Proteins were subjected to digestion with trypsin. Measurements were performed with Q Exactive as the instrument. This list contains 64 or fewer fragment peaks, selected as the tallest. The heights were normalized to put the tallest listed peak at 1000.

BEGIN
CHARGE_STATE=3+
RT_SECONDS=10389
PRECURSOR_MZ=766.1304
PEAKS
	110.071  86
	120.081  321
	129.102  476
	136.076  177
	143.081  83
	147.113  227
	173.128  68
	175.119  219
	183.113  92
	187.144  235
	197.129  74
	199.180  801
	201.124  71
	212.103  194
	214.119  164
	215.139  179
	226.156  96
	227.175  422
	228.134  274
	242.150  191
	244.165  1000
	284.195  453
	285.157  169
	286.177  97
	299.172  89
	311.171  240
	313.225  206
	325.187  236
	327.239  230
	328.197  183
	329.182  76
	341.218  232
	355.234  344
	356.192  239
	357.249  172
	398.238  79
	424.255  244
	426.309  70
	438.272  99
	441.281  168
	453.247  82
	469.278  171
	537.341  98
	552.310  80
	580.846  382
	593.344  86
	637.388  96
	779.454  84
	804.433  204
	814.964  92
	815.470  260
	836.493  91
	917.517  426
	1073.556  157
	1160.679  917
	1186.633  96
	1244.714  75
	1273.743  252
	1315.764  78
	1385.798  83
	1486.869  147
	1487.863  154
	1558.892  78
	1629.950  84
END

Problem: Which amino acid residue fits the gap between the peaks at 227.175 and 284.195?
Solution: gap=57.020; residue=glycine (G); residue mass=57.021

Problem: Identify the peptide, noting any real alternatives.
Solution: LLGAVTIAAGGVLPNIHQTLLPK (very high, 99%)

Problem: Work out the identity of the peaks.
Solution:
  110.071 imm H
  129.102 y1-H2O
  143.081 internal AA
  147.113 y1
  173.128 internal VT-CO
  183.113 internal VT-H2O
  187.144 internal TI-CO
  197.129 internal TI-H2O
  199.180 a2
  201.124 internal VT
  212.103 internal PN
  214.119 internal GGV
  215.139 internal TI
  226.156 y2-H2O
  227.175 b2
  228.134 internal NI
  242.150 internal LGA
  244.165 y2
  284.195 b3
  285.157 internal AGGV
  286.177 internal TIA
  325.187 internal LPN
  327.239 a4
  329.182 internal GAVT
  341.218 y6-H2O++
  355.234 b4
  357.249 y3
  424.255 internal VLPN
  438.272 internal LPNI
  537.341 b6-H2O
  580.846 y10++
  637.388 y11++
  779.454 y15++
  814.964 y16++
  836.493 y7
  1160.679 y10
  1273.743 y11
  1486.869 y14
  1487.863 y14 13C

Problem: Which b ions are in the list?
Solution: b2, b3 and b4.

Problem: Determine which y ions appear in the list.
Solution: y1, y2, y3, y7, y10, y11, y14, y15 and y16.

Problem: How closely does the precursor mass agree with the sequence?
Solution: Calc. m/z 766.1299, error +0.7 ppm.

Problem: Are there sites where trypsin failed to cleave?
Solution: No.